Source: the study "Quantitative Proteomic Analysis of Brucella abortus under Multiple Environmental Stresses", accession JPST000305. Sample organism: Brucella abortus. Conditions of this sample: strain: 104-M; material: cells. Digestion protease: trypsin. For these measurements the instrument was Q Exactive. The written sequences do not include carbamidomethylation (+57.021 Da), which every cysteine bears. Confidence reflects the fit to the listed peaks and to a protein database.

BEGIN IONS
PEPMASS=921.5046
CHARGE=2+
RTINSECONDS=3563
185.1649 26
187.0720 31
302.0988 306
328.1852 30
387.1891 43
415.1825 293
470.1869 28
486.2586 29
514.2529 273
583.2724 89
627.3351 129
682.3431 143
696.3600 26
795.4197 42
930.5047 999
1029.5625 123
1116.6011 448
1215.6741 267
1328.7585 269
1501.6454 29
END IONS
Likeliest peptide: DADLVIVSVPVGSSGTVAR
Confidence: 0.90
Modifications: none
Molecular formula: C79H136N22O28
Precursor mass error: +2.8 ppm
Matched intensity: 91%
Cleavages seen: 8 of 18
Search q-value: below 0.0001
Species: Brucella abortus
Precursor neutral mass: 1840.995 Da
Residues the ladder does not order: D1-A2, P10-R19
Annotated peaks: 187.0720 (b(2)) | 302.0988 (b(3)) | 328.1852 (internal DLV) | 387.1891 (a(4)) | 415.1825 (b(4)) | 486.2586 (a(5)) | 514.2529 (b(5)) | 627.3351 (b(6)) | 795.4197 (b(8)-H2O) | 930.5047 (y(10)) | 1029.5625 (y(11)) | 1116.6011 (y(12)) | 1215.6741 (y(13)) | 1328.7585 (y(14))